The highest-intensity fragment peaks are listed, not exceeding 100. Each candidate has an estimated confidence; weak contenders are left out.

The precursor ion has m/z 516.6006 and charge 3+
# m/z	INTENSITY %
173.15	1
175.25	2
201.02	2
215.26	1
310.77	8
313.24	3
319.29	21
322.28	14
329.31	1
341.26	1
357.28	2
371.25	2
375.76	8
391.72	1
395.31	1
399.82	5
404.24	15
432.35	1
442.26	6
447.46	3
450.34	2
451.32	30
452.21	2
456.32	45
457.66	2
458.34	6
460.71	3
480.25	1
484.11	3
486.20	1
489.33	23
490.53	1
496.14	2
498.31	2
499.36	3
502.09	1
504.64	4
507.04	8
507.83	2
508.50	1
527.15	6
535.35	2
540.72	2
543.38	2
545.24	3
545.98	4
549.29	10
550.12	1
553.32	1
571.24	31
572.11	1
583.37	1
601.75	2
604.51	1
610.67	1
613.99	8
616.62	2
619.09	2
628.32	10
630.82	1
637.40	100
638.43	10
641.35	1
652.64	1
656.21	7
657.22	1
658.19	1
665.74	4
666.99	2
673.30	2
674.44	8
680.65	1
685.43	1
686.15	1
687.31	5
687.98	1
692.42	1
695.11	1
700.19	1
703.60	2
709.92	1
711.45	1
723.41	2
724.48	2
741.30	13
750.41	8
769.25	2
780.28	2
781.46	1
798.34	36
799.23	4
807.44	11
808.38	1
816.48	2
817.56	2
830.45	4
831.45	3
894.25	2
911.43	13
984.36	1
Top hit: AEQEIGLGLWEFR
Confidence: high, 99%
Other contenders: -
Calculated mass: 1546.7780 Da
Intensity explained: 75%
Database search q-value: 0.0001
Order not shown by the fragments: A1-E2, Q3-E4
Fragment ions:
319.29	y(4)^2
322.28	y(2)
371.25	b(7)^2
375.76	y(5)^2
399.82	b(8)^2
404.24	y(6)^2
451.32	y(3)
452.21	y(3)+i
456.32	b(9)^2
458.34	b(4)
460.71	y(7)^2
489.33	y(8)^2
545.98	y(9)^2
549.29	b(10)^2
571.24	b(5)
572.11	b(5)+i
613.99	b(11)^2
628.32	b(6)
637.40	y(4)
638.43	y(4)+i
674.44	y(11)^2
687.31	b(12)^2
723.41	b(7)-18
741.30	b(7)
750.41	y(5)
798.34	b(8)
799.23	b(8)+i
807.44	y(6)
808.38	y(6)+i
911.43	b(9)

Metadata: The study's record names Bathymodiolus thermophilus and Bathymodiolus azoricus. Peptides were produced with trypsin as the protease. Low-resolution MS/MS; allow 0.5 m/z on fragment masses.